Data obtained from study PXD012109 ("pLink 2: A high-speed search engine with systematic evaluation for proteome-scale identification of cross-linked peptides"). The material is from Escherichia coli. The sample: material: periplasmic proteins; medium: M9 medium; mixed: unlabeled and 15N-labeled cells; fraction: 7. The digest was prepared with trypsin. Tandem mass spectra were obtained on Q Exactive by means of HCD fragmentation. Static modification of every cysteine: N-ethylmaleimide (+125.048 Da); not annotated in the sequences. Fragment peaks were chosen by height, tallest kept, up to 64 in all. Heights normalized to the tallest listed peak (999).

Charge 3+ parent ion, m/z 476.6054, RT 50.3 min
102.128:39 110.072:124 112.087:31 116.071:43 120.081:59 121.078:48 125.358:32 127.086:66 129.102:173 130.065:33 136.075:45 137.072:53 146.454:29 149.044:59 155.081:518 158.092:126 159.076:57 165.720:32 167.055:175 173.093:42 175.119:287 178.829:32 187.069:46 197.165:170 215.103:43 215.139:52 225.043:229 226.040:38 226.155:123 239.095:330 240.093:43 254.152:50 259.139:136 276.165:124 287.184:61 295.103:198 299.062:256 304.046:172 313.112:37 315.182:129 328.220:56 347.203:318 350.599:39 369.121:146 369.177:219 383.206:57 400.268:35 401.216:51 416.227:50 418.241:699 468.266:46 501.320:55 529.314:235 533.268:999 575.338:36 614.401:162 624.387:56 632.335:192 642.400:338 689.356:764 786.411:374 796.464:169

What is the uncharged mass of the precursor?
1426.794 Da. Working: subtract the proton mass 1.00728 from the m/z, then multiply by 3.

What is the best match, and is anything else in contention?
KWTLLPGVDAATR [99%]

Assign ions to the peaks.
175.119 → y1
276.165 → y2
347.203 → y3
418.241 → y4
533.268 → y5
632.335 → y6
689.356 → y7
786.411 → y8
315.182 → b2
158.092 → b2^2+
416.227 → b3
529.314 → b4
642.400 → b5
796.464 → b7
259.139 → y2-NH3
401.216 → y4-NH3
624.387 → b5-H2O
287.184 → a2
501.320 → a4
614.401 → a5
127.086 → int. PG-CO
155.081 → int. PG
159.076 → int. DA-CO
173.093 → int. AT
187.069 → int. DA
215.103 → int. VD
215.139 → int. TL
328.220 → int. TLL
369.177 → int. PGVD
112.087 → imm. R-NH3

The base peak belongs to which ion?
What appears at m/z 533.268 is y5, namely the last 5 residues (DAATR), charge 1+.

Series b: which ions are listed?
b2, b3, b4, b5 and b7.

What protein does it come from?
Cation efflux system protein CusB (cusB, Q8XEH9), residues 280 to 292; the same sequence is also encoded elsewhere (other genes: 1).

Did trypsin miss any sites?
Total missed: 1 (after K1).